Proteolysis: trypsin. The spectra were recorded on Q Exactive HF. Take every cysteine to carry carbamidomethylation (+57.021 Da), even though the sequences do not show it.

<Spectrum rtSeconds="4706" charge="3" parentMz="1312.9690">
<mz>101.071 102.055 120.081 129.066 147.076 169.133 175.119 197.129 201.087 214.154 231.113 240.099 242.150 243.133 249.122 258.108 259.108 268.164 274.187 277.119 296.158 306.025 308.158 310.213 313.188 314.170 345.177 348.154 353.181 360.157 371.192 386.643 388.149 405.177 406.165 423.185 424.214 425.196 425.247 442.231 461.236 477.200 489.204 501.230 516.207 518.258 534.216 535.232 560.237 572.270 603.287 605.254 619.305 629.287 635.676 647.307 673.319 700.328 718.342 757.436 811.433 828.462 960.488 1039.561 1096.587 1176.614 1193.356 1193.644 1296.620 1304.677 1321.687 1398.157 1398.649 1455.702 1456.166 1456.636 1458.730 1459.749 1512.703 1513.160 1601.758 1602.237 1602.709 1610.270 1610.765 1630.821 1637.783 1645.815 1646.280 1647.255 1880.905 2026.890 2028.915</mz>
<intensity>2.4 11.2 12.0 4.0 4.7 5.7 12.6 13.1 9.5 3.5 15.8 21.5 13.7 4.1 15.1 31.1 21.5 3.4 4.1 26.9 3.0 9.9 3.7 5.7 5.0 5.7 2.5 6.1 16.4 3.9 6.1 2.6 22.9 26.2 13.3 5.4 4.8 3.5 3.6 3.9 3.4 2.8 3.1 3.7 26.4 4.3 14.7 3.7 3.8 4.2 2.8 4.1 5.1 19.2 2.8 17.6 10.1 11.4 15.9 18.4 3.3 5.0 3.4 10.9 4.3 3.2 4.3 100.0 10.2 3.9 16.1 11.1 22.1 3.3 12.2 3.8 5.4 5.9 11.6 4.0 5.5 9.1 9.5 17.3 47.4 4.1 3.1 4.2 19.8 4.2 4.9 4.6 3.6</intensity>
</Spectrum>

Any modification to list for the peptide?
Negative.

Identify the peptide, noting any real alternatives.
EFEQLAPVLDGFSLMTYDYSTAHQPGPNAPLSWVR
Estimated confidence: 99%

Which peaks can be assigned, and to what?
101.071: imm Q
102.055: a1
120.081: imm F
169.133: internal PV-CO
175.119: y1
197.129: internal PV
214.154: internal QL-CO
240.099: internal EQ-H2O
242.150: internal QL
249.122: a2
258.108: internal EQ
259.108: b2-H2O
268.164: internal APV
274.187: y2
277.119: b2
310.213: internal PVL
313.188: internal QLA
353.181: internal EQL-H2O
371.192: internal EQL
388.149: b3-H2O
405.177: internal FEQ
406.165: b3
423.185: internal YSTA
442.231: internal EQLA
516.207: b4-H2O
518.258: internal FEQL
534.216: b4
619.305: a5
629.287: b5-H2O
647.307: b5
700.328: b6-H2O
718.342: b6
757.436: y6
811.433: y7-NH3
828.462: y7
1039.561: y9
1096.587: y10
1176.614: y11-NH3
1193.644: y11
1304.677: y12-NH3
1321.687: y12
1398.157: y25²⁺
1398.649: y25²⁺ 13C
1455.702: y26²⁺
1601.758: y29-NH3²⁺
1610.270: y29²⁺
1610.765: y29²⁺ 13C
1630.821: y15
1645.815: y30²⁺
1880.905: y17

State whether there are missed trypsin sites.
No.

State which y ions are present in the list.
y1, y2, y6, y7, y9, y10, y11, y12, y15, y17, y25, y26, y29 and y30.

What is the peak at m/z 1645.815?
m/z 1645.815 is identified as y30²⁺, representing the last 30 residues (APVLDGFSLMTYDYSTAHQPGPNAPLSWVR), charge 2+.

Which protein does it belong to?
Chitinase domain-containing protein 1 (CHID1, Q9BWS9), residues 245 to 279.